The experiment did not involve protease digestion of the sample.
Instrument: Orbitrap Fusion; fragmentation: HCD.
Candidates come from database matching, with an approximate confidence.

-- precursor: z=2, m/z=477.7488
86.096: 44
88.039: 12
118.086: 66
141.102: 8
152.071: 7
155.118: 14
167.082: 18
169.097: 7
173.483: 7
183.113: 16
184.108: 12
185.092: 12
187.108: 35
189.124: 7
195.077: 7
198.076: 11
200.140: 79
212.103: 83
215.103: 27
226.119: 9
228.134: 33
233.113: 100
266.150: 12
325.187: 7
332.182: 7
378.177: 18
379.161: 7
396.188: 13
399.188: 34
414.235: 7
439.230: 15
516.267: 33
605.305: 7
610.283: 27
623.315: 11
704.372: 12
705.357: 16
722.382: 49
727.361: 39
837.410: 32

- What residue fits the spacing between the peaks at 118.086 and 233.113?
  They sit 115.027 apart, and that matches aspartate (D) (residue mass 115.027).

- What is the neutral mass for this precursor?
  From (m/z − 1.00728) × 2 we get 953.483 Da.

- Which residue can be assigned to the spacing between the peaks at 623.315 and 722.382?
  Observed 99.067, residue mass 99.068, matched to valine (V).

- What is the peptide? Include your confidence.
  NLPNPSVDV (very strong, 99%)

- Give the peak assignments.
  86.096 = immonium L/I | 88.039 = immonium D | 118.086 = y1 | 167.082 = internal-PS-H2O | 169.097 = internal-SV-H2O | 184.108 = internal-PN-CO | 185.092 = internal-PS | 187.108 = internal-SV | 200.140 = a2 | 212.103 = internal-PN | 215.103 = y2-H2O | 228.134 = b2 | 233.113 = y2 | 325.187 = b3 | 332.182 = y3 | 396.188 = internal-PNPS | 399.188 = internal-PSVD | 439.230 = b4 | 516.267 = y5 | 605.305 = b6-H2O | 610.283 = internal-PNPSVD | 623.315 = b6 | 704.372 = b7-H2O | 705.357 = b7-NH3 | 722.382 = b7 | 727.361 = y7 | 837.410 = b8

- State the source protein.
  Polyamine-transporting ATPase 13A3 (ATP13A3, Q9H7F0), residues 333 to 341.